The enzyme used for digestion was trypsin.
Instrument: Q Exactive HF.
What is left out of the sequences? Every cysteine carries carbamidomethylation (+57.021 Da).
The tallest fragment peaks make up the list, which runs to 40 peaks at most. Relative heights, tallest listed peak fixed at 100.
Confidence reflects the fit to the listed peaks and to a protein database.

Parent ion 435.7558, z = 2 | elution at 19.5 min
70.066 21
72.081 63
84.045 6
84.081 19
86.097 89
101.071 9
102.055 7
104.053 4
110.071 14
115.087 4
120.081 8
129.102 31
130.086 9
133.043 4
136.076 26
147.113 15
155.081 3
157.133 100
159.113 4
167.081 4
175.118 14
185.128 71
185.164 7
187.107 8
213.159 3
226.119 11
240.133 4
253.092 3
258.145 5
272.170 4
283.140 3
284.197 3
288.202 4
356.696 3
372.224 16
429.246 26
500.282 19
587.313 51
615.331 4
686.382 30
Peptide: ALVSAGPQK
Probability correct: 0.99
Other contenders: -
Modified residues: none
Monoisotopic mass: 869.4971 Da
Share of listed intensity explained: 85%
Backbone bonds with an ion: 6 of 8
Precursor neutral mass: 869.497 Da
Fragment annotation: P immonium 70.066 | V immonium 72.081 | Q-NH3 immonium 84.045 | K-NH3 immonium 84.081 | L/I immonium 86.097 | Q immonium 101.071 | y1-H2O 129.102 | y1-NH3 130.086 | y1 147.113 | GP internal 155.081 | a2 157.133 | VS-CO internal 159.113 | b2 185.128 | LV-CO internal 185.164 | VS internal 187.107 | LV internal 213.159 | PQ internal 226.119 | y2-NH3 258.145 | GPQ internal 283.140 | b3 284.197 | y3 372.224 | y4 429.246 | y5 500.282 | y6 587.313 | y7 686.382